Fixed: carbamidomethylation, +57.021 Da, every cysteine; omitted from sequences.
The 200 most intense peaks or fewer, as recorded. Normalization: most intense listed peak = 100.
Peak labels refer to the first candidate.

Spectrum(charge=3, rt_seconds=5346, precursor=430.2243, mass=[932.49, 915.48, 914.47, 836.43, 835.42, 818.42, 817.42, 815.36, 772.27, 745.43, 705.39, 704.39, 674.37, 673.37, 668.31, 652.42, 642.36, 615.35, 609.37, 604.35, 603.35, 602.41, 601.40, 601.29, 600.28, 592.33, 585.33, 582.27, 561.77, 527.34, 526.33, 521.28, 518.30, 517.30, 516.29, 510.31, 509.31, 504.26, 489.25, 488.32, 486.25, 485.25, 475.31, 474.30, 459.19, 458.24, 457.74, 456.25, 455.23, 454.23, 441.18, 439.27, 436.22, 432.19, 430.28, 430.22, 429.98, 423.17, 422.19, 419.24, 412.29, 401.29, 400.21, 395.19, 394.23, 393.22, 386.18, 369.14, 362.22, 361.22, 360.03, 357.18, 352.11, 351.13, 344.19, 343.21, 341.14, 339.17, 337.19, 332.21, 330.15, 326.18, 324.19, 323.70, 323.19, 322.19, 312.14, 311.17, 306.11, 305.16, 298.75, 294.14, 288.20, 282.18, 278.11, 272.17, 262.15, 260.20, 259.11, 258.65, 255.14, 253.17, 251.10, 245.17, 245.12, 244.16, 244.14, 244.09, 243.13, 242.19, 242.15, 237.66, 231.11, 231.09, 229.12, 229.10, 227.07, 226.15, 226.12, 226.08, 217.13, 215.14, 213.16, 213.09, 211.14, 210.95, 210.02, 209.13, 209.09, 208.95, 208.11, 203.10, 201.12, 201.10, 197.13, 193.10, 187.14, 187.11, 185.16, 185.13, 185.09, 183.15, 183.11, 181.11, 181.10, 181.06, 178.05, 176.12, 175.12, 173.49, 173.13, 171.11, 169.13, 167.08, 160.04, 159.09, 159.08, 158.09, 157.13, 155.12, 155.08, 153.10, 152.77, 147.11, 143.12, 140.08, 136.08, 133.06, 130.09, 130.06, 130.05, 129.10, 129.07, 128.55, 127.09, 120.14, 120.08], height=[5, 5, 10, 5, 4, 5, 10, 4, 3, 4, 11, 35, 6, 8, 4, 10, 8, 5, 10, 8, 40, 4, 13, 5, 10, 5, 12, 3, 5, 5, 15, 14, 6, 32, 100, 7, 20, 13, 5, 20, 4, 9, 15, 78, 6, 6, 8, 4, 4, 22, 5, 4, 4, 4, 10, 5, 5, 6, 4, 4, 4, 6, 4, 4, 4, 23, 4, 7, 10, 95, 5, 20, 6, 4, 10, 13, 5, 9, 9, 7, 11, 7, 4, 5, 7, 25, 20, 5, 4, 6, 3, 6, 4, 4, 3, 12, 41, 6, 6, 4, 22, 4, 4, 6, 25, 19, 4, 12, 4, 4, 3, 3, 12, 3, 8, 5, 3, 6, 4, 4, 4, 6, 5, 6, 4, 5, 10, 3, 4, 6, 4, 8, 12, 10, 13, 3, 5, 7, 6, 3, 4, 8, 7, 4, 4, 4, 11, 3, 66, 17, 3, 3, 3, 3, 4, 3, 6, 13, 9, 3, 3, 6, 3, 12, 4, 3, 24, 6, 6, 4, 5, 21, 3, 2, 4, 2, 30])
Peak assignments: y1-NH3 at 158.09; y1 at 175.12; y1 M+1 at 176.12; y3++ at 181.11; a2 at 201.12; b2 at 229.12; y4++ at 237.66; y2-H2O at 244.14; y2-NH3 at 245.12; y2 at 262.15; PMT-H2O internal at 312.14; PMT internal at 330.15; b3-H2O at 339.17; DQP internal at 341.14; y3-H2O at 343.21; y3-NH3 at 344.19; b3 at 357.18; y3 at 361.22; y3 M+1 at 362.22; parent+++ at 430.22; b4-H2O at 436.22; b4 at 454.23; b4 M+1 at 455.23; y8-H2O++ at 457.74; y8-H2O++ M+1 at 458.24; PMTE internal at 459.19; y4 at 474.30; y4 M+1 at 475.31; y5-H2O at 585.33; y5 at 603.35; y5 M+1 at 604.35; b6-H2O at 668.31; y6 at 704.39; y6 M+1 at 705.39; b7 at 815.36; y7-H2O at 817.42; y7-H2O M+1 at 818.42; y8-H2O at 914.47; y8-H2O M+1 at 915.48; y8 at 932.49
First choice: LDQPMTEIVSR
ID confidence: 0.99
Competing matches: -
Monoisotopic mass: 1287.6493 Da
Bond coverage: 9 of 10
Organism: Mus musculus
Precursor neutral mass: 1287.651 Da
Order taken from the database: L1-D2
Probable co-eluting peptide: KLAVNM(ox)VPFPR, charge 3, m/z 429.91; its peaks: b2 at 242.19; y2 at 272.17; b4 at 412.29; y3 at 419.24; y4 at 516.29; b5 at 526.33; b6 at 673.37

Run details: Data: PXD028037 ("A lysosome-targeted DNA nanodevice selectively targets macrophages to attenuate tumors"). This one is from Mus musculus. Digestion protease: trypsin. Spectra from Orbitrap Fusion Lumos, fragmentation method HCD.